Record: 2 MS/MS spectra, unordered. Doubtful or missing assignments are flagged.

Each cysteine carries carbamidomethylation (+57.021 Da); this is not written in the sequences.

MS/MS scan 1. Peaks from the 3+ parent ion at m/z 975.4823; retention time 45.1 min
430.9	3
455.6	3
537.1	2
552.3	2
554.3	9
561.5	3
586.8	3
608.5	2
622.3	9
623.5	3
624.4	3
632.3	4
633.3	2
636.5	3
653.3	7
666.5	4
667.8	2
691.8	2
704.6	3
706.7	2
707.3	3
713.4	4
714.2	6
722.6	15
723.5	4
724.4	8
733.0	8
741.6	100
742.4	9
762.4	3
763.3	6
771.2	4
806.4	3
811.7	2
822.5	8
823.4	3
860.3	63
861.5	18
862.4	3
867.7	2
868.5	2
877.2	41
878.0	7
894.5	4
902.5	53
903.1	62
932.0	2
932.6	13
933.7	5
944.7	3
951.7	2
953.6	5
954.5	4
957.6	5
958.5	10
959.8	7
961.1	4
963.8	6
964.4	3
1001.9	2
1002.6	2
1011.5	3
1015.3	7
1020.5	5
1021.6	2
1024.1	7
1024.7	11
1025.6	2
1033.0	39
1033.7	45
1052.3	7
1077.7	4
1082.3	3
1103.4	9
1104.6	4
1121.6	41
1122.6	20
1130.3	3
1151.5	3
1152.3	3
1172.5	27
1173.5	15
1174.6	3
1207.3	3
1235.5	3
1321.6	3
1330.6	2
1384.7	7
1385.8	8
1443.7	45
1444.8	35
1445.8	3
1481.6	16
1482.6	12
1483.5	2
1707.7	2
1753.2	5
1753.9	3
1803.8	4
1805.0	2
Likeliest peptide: RPTTPAPTPTTPPQPPDPSQPPPGPMQH
Confidence in the match: 90%
Other candidates: none
Molecular formula: C129H198N36O40S
From protein: E3 ubiquitin-protein ligase PPP1R11 (Ppp1r11, Q8K1L5)
Explained peaks: 586.8 = y11^2+, 722.6 = b14^2+, 741.6 = y14^2+, 763.3 = y7, 822.5 = b8, 823.4 = b8 13C, 860.3 = y8, 861.5 = y8 13C, 877.2 = b17^2+, 902.5 = y17^2+, 1020.5 = b10, 1021.6 = b10 13C, 1024.7 = b20-NH3^2+, 1033.0 = b20^2+, 1103.4 = b11-H2O, 1121.6 = b11, 1122.6 = b11 13C, 1172.5 = y11, 1173.5 = y11 13C, 1443.7 = b14, 1444.8 = b14 13C, 1481.6 = y14, 1482.6 = y14 13C, 1803.8 = y17, 1805.0 = y17 13C

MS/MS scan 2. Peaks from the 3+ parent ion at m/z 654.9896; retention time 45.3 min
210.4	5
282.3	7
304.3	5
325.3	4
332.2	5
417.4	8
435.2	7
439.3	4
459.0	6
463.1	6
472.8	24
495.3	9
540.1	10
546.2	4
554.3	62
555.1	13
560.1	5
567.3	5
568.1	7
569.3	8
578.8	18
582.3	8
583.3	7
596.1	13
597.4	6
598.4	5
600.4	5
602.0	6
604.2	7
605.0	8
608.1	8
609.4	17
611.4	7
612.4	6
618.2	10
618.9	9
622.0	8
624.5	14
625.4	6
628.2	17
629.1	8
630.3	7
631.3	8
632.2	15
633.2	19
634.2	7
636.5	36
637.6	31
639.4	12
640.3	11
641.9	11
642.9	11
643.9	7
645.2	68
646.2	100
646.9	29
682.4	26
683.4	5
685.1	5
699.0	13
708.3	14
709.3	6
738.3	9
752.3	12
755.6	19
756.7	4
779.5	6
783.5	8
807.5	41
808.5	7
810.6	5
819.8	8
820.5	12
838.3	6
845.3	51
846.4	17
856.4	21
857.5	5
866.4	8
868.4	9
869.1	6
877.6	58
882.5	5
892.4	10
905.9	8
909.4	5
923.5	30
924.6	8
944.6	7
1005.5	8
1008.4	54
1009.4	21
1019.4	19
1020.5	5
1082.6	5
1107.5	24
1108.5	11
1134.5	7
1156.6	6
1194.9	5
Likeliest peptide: no peptide assigned

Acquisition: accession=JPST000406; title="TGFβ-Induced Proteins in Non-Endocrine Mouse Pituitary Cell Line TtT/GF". The sample was taken from Mus musculus. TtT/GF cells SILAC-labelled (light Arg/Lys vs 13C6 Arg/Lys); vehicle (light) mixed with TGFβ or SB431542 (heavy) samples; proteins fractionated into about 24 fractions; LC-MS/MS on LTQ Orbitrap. The digest was prepared with trypsin. Instrument = LTQ Orbitrap. Fragment masses are of low resolution, good to about 0.5 m/z.